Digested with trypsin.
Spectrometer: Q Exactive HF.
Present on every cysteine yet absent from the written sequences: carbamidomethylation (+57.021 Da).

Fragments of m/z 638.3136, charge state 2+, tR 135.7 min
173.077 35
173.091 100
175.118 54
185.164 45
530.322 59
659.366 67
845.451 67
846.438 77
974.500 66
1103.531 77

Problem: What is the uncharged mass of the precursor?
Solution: With 1.00728 as the proton mass, (m/z − 1.00728) × 2 = 1274.613 Da.

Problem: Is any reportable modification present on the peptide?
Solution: No.

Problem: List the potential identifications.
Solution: TAEEWELIER
Match probability: 0.99
Could also be: -

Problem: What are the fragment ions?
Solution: b2 = 173.091, y1 = 175.118, y4 = 530.322, y5 = 659.366, y6 = 845.451, y7 = 974.500, y8 = 1103.531

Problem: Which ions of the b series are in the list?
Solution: b2.

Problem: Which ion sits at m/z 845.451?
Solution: At m/z 845.451 the ion is y6, which denotes the last 6 residues (WELIER), charge 1+.